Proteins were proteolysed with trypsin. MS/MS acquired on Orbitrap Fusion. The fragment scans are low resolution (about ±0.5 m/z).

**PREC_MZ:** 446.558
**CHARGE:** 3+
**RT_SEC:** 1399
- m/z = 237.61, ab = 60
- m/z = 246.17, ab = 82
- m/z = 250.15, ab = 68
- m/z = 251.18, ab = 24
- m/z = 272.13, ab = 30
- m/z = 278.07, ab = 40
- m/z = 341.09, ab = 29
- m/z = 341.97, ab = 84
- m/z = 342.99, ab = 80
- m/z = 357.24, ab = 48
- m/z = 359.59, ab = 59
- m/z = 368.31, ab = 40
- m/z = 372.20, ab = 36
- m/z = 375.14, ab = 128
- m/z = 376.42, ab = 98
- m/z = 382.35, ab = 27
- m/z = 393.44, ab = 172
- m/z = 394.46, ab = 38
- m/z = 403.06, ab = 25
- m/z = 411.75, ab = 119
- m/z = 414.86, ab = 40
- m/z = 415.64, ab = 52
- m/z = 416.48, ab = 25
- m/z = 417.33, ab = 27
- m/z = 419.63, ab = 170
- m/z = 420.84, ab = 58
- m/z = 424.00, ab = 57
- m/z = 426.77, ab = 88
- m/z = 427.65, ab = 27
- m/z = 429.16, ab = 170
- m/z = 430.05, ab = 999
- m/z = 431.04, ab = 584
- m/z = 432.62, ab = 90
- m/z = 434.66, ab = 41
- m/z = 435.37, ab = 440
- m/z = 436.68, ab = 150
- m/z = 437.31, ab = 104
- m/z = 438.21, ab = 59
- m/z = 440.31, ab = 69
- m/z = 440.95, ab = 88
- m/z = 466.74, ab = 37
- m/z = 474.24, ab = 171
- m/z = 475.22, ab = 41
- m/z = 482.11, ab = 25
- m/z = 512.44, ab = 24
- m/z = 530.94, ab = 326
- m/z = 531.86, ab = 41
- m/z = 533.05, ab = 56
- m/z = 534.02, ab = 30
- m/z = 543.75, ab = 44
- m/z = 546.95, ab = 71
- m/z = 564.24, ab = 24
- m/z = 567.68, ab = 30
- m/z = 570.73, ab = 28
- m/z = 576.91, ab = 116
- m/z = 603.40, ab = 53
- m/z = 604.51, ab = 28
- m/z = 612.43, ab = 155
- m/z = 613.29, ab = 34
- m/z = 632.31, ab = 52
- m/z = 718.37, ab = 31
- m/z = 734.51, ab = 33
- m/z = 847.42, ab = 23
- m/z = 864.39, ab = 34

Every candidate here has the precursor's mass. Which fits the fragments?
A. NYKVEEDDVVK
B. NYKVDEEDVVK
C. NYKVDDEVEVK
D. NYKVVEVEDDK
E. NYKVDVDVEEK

Answer: C

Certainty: 99%
Matched peaks:
| m/z | ion |
|---|---|
| 246.17 | y2 |
| 250.15 | a2 |
| 278.07 | b2 |
| 375.14 | y3 |
| 417.33 | y7^2+ |
| 432.62 | b7^2+ |
| 466.74 | y8^2+ |
| 474.24 | y4 |
| 475.22 | y4 isotope |
| 530.94 | y9^2+ |
| 612.43 | y10^2+ |
| 718.37 | y6 |
| 864.39 | b7 |